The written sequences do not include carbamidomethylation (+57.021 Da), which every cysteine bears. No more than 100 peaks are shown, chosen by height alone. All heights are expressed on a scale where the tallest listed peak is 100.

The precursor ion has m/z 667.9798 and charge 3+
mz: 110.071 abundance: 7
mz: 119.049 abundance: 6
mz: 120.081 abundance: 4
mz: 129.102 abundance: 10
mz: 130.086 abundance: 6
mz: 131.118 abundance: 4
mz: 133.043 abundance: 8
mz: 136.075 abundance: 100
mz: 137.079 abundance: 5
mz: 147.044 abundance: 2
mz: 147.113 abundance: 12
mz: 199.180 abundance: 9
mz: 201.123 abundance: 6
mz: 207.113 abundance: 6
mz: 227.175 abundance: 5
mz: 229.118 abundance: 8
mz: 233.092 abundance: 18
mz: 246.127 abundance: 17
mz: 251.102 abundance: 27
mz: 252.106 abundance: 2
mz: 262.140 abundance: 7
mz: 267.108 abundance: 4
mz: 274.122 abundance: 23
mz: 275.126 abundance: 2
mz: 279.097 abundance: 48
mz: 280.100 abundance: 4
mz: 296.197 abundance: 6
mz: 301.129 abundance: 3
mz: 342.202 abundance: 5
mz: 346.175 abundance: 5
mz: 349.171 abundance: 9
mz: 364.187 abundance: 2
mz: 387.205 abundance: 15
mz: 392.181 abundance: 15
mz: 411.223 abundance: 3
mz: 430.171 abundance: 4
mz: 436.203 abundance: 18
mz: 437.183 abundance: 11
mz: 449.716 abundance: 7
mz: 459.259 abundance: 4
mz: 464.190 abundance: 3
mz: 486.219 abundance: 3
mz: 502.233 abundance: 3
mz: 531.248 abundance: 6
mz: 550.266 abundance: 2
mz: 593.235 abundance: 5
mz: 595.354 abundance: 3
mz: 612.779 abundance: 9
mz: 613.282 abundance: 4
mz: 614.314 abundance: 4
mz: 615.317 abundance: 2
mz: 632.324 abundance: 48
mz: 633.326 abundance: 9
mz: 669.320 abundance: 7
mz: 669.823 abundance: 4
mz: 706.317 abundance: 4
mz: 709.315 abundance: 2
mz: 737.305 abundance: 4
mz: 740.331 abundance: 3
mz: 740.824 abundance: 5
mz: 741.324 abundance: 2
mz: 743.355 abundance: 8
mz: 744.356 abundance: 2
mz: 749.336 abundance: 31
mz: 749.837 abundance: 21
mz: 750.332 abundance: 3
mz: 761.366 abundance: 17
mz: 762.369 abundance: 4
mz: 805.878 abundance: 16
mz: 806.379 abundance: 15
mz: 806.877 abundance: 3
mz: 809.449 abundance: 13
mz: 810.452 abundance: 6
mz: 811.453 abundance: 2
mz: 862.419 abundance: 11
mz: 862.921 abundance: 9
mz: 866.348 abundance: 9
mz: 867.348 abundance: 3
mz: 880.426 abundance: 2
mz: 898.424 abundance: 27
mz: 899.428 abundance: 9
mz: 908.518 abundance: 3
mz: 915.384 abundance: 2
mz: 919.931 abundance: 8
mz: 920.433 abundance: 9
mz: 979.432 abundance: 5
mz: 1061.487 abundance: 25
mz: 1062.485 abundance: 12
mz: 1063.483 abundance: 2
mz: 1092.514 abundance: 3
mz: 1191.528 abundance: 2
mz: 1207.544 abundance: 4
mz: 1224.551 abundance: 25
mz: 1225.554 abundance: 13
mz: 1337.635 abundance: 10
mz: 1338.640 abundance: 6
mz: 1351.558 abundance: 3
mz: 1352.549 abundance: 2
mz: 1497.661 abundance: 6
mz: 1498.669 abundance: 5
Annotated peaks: y1 = 147.113; y2 = 262.140; y3 = 349.171; y4 = 436.203; y6 = 632.324; y7 = 761.366; y8 = 898.424; y8^2 = 449.716; y9 = 1061.487; y9^2 = 531.248; y10 = 1224.551; y10^2 = 612.779; y11 = 1337.635; y12 = 1497.661; y12^2 = 749.336; y13^2 = 805.878; y14^2 = 862.419; y15^2 = 919.931; b2 = 279.097; b3 = 392.181; y1-H2O = 129.102; y1-NH3 = 130.086; y6-H2O = 614.314; y7-H2O = 743.355; y12-H2O^2 = 740.331; y12-NH3^2 = 740.824; a2 = 251.102; a3 = 364.187; internal-LL-CO = 199.180; internal-DL-CO = 201.123; internal-LL = 227.175; internal-DL = 229.118; internal-LC-CO = 246.127; internal-HE = 267.108; internal-LC = 274.122; internal-YH = 301.129; internal-DLL = 342.202; internal-LLC = 387.205; internal-YHE = 430.171; internal-CLY = 437.183; internal-YYH = 464.190; internal-PVSSD = 486.219; internal-DLLC = 502.233; internal-LCLY = 550.266; internal-YYHE = 593.235; imm(H) = 110.071; imm(C(cam)) = 133.043; imm(Y) = 136.075; imm(Y) isotope = 137.079; a2 isotope = 252.106; internal-LC isotope = 275.126; b2 isotope = 280.100; y10^2 isotope = 613.282; y6-H2O isotope = 615.317; y6 isotope = 633.326; y12-NH3^2 isotope = 741.324; y7-H2O isotope = 744.356; y12^2 isotope = 749.837; y12^2 2nd isotope = 750.332; y7 isotope = 762.369; y13^2 isotope = 806.379; y13^2 2nd isotope = 806.877; y14^2 isotope = 862.921; y8 isotope = 899.428; y15^2 isotope = 920.433; y9 isotope = 1062.485; y9 2nd isotope = 1063.483; y10 isotope = 1225.554; y11 isotope = 1338.640; y12 isotope = 1498.669
Putative peptide: YDLLCLYYHEPVSSDK 99%
Modified residues: only the fixed ones
Precursor mass error: -0.7 ppm
Bonds covered: 14 of 15
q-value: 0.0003
Order not shown by the fragments: P11-V12

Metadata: The biological material was derived from Homo sapiens. Conditions of this sample: material: right atrium biopsy; clinical group: mitral valve regurgitation; fraction: 11. Peptides were produced with trypsin as the protease. Fragmentation: HCD; instrument: Q Exactive.